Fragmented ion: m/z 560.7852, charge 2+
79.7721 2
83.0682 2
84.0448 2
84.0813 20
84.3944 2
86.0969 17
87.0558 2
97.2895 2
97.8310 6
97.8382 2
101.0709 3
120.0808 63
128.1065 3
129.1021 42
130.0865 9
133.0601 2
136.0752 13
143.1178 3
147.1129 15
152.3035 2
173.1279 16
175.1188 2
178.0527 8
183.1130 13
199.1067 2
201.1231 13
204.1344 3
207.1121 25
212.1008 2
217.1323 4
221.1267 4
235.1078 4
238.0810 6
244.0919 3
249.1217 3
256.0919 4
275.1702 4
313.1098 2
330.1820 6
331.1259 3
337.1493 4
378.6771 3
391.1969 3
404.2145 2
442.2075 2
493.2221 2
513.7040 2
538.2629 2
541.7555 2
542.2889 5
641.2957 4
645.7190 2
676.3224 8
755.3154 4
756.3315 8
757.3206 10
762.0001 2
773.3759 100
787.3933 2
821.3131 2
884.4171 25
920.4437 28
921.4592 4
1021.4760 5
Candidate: VTFPNGTE(cam)AK
How sure: outside chance, 35%
Measured neutral mass: 1119.556 Da
Peak annotations: {"imm. K-17": 84.0813, "imm. N": 87.0558, "imm. F": 120.0808, "y1-18": 129.1021, "y1-17": 130.0865, "y1": 147.1129, "a2": 173.1279, "b2-18": 183.1130, "b2": 201.1231, "internal-PN": 212.1008, "internal-TF-28": 221.1267, "internal-TF": 249.1217, "b3-18": 330.1820, "y7-17^2+": 378.6771, "y3": 404.2145, "y6": 676.3224, "y7": 773.3759, "y8": 920.4437, "y9": 1021.4760}

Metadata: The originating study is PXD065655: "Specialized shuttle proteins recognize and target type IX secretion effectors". The sample comes from Flavobacterium johnsoniae. Recorded for this sample: strain: CJ1827 (streptomycin-resistant derivative of ATCC 17061); material: cell lysate; medium: Casitone Yeast Extract (CYE); extract: anti-GFP co-immunoprecipitation after DSSO cross-linking. Proteolysis: trypsin. These spectra were measured on Q Exactive Plus. Multiply charged fragments may be listed at their singly charged m/z, since the data were charge-deconvoluted.